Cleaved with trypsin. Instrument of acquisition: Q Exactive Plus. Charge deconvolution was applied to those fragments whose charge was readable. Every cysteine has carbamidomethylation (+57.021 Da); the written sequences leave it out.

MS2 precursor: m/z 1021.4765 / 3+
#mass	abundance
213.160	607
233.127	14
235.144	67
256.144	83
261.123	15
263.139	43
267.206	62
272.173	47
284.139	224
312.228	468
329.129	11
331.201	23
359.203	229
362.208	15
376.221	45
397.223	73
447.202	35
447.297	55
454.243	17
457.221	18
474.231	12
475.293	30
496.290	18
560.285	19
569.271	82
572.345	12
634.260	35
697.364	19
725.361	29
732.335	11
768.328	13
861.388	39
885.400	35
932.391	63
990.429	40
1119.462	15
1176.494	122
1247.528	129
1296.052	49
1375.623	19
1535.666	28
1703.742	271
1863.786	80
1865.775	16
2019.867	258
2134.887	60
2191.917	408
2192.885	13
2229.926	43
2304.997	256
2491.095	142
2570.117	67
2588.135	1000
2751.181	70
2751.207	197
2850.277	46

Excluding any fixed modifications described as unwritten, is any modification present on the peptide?
The answer is no.

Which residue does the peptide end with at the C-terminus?
The residue is arginine (R).

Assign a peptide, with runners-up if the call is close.
VLVYPWIGDGVCPACKAGEENLCDSPR
Confidence: 99%
Competing matches: none found

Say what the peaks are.
b2 213.160, int. YP-CO 233.127, int. VY-CO 235.144, int. PW-CO 256.144, int. YP 261.123, int. VY 263.139, y2 272.173, int. PW 284.139, b3 312.228, int. CPA 329.129, y3 359.203, int. LVY 376.221, int. PWI 397.223, int. YPW 447.202, a4 447.297, int. PWIG 454.243, int. PACK 457.221, y4 474.231, b4 475.293, int. YPWI 560.285, int. PWIGD 569.271, b5 572.345, y5 634.260, y13(2+) 768.328, y7 861.388, y16(2+) 932.391, y8 990.429, y9 1119.462, y10 1176.494, y11 1247.528, y12 1375.623, y13 1535.666, y15 1703.742, y16 1863.786, y18 2019.867, y19 2134.887, y20 2191.917, y21 2304.997, y22 2491.095, y23-H2O 2570.117, y23 2588.135, y24 2751.207, y25 2850.277

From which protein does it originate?
NAD-dependent alcohol dehydrogenase (adh2, A0A060HK42), residues 97 to 123.

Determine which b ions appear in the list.
b2, b3, b4 and b5.

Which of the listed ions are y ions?
y2, y3, y4, y5, y7, y8, y9, y10, y11, y12, y13, y15, y16, y18, y19, y20, y21, y22, y23, y24 and y25.